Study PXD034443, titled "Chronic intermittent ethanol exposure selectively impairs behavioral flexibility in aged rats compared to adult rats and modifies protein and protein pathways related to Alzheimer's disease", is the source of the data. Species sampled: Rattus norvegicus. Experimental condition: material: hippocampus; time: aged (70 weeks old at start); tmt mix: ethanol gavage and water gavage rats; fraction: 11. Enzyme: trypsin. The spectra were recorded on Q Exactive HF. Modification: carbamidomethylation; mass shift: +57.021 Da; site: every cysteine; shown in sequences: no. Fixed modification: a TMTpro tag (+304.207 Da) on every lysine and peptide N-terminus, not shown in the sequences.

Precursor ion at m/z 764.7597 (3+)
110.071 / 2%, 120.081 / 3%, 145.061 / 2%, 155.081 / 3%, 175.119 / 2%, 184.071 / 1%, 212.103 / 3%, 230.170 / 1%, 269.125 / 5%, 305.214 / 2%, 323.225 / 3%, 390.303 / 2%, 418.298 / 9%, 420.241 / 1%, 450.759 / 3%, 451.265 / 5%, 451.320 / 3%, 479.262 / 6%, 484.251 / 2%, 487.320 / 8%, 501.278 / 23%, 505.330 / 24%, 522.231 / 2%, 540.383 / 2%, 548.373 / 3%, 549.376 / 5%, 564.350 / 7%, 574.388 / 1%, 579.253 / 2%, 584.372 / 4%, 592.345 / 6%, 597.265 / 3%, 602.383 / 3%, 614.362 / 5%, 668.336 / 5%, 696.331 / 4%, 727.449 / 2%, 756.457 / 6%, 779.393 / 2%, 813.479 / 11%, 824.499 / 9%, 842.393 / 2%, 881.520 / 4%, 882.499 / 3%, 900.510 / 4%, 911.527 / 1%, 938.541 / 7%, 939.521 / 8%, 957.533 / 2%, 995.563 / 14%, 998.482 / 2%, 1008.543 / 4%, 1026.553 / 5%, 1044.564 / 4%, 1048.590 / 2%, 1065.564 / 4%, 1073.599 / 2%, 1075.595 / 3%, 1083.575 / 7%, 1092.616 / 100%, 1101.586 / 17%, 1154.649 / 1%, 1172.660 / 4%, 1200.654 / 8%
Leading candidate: LSPPGGSGSGVPGGGPLLPTAGR - almost certain
Formula: C94[13C]7H167N27[15N]2O31
Monoisotopic mass: 2291.2558 Da
Error: +0.6 ppm
From protein: Neuroligin-2 (Nlgn2, Q62888)
Location: 713-735
Protein's organism: Rattus norvegicus
Observed mass: 2291.257 Da
Peak identities: 145.061 = int. GS, 155.081 = int. PG, 175.119 = y1, 212.103 = int. PGG, 269.125 = int. PGGG, 305.214 = intact tag, 390.303 = a1, 418.298 = b1, 479.262 = int. PGGGPL, 484.251 = y5-NH3, 487.320 = b2-H2O, 501.278 = y5, 505.330 = b2, 574.388 = a3, 584.372 = b3-H2O, 602.383 = b3, 614.362 = y6, 727.449 = y7, 756.457 = b5, 813.479 = b6, 824.499 = y8, 881.520 = y9, 882.499 = b7-H2O, 900.510 = b7, 938.541 = y10, 939.521 = b8-H2O, 957.533 = b8, 995.563 = y11, 1026.553 = b9-H2O, 1044.564 = b9, 1075.595 = y12-NH3, 1083.575 = b10-H2O, 1092.616 = y12, 1101.586 = b10, 1172.660 = a11, 1200.654 = b11